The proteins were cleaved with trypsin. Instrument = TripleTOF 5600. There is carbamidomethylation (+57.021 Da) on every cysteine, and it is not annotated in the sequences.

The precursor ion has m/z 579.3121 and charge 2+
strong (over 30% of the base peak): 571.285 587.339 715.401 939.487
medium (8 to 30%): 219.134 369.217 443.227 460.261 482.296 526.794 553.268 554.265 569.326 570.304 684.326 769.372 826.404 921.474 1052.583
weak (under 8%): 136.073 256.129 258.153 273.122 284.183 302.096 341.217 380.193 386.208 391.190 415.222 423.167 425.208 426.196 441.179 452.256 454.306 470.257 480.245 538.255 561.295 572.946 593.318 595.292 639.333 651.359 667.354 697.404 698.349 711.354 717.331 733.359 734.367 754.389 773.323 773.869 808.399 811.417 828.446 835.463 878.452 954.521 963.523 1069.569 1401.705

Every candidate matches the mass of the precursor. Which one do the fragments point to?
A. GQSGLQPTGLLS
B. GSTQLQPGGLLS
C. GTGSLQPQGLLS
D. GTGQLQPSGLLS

A, i.e. GQSGLQPTGLLS. Matches (b and y ions) = 10 for A, 5 for B, 5 for C and 5 for D.

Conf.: very high
Annotated peaks: 219.134 y2; 587.339 y6; 715.401 y7; 273.122 b3; 443.227 b5; 571.285 b6; 769.372 b8; 826.404 b9; 939.487 b10; 1052.583 b11; 569.326 y6-H2O; 954.521 y10-H2O; 425.208 b5-H2O; 426.196 b5-NH3; 553.268 b6-H2O; 554.265 b6-NH3; 808.399 b9-H2O; 921.474 b10-H2O; 570.304 precursor-H2O(2+); 256.129 int. PTG; 369.217 int. PTGL; 482.296 int. PTGLL